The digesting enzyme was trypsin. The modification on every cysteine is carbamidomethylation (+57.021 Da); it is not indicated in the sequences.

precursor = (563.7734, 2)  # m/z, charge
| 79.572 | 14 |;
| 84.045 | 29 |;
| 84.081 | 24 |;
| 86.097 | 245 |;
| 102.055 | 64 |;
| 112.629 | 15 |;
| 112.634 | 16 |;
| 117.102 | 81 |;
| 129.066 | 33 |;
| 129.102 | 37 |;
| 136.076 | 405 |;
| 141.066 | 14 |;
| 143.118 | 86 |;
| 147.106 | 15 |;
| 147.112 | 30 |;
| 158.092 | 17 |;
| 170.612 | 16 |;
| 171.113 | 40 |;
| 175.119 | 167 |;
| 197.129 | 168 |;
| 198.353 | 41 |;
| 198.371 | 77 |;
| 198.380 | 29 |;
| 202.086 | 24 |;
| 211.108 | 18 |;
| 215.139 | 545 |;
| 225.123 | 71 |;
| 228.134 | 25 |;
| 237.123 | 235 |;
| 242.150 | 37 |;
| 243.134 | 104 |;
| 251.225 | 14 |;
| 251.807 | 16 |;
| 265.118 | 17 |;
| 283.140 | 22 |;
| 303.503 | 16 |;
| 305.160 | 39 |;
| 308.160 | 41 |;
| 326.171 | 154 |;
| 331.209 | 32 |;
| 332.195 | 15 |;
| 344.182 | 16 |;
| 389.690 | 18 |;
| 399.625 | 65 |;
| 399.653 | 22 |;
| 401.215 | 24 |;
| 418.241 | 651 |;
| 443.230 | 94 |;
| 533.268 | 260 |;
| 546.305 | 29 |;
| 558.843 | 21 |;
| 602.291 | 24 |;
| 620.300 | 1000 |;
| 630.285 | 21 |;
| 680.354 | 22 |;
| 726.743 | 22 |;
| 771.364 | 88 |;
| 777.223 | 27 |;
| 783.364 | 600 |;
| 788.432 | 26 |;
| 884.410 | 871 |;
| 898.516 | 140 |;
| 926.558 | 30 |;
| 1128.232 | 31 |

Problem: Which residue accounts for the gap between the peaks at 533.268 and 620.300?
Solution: Between the peaks lies a gap of 87.032, matching serine (S), for which the residue mass is 87.032.

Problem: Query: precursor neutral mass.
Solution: Taking the proton mass 1.00728 off the m/z and then multiplying by 2 gives 1125.532 Da.

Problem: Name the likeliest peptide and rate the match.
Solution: ELTYSDSGVR (0.99)

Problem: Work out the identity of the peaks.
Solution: [(84.05, "imm(E-H2O)"), (86.10, "imm(L/I)"), (102.06, "a1+"), (136.08, "imm(Y)"), (158.09, "y1-NH3+"), (175.12, "y1+"), (215.14, "a2+"), (225.12, "b2-H2O+"), (237.12, "TY-CO internal"), (243.13, "b2+"), (265.12, "TY internal"), (326.17, "b3-H2O+"), (331.21, "y3+"), (344.18, "b3+"), (401.22, "y4-NH3+"), (418.24, "y4+"), (533.27, "y5+"), (602.29, "y6-H2O+"), (620.30, "y6+"), (783.36, "y7+"), (884.41, "y8+")]

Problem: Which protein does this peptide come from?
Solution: non-specific serine/threonine protein kinase (A0A5K4ELN3), residues 1507 to 1516 (not unique: other genes encoding it, 1).

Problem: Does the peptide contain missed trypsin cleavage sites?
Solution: It has none.

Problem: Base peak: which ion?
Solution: You are looking at y6+ at m/z 620.300, which corresponds to the last 6 residues (SDSGVR), charge 1+.

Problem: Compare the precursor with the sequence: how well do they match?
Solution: That is an error of +1.8 ppm, since the calculated m/z is 563.7724.